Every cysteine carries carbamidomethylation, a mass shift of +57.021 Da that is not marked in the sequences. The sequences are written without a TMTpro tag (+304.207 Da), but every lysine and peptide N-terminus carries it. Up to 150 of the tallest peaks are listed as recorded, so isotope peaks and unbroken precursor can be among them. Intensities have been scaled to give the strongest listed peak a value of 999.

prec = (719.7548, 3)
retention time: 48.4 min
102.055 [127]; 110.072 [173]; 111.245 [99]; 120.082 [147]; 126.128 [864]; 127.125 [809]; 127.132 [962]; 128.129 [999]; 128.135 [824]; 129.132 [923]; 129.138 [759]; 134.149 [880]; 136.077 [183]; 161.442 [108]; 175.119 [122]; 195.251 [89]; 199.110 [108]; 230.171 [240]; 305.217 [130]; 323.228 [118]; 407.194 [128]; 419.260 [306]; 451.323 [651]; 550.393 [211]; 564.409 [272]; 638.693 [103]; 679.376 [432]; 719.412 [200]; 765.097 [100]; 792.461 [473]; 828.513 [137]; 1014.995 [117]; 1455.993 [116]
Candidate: NPYLPPETITYLK
Chance of being right: 99%
PTMs: only the fixed ones | Molecular formula: C90[13C]14H163N17[15N]4O27 | Monoisotopic mass: 2156.2378 Da | Mass error: +2.2 ppm | Share of listed intensity explained: 82% | Backbone bonds with an ion: 6 of 12 | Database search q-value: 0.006 | Source protein: Apolipoprotein D (Apod, P51910) | Location: 152-164 | Species: Mus musculus | Measured neutral mass: 2156.243 Da | Residues the ladder does not order: P2-Y3, P5-I9, T10-Y11
Identified fragments:
451.323: y(1) +K
564.409: y(2) +L
828.513: y(4) +TY
419.260: b(1) +N
679.376: b(3) +PY
792.461: b(4) +L
102.055: imm E
136.077: imm Y
305.217: tag ion
126.128: reporter ion
127.125: reporter ion
127.132: reporter ion
128.129: reporter ion
128.135: reporter ion
129.132: reporter ion
129.138: reporter ion
134.149: reporter ion

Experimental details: The sample was sourced from Mus musculus. The digest was prepared with trypsin. Spectra were acquired on Orbitrap Fusion Lumos.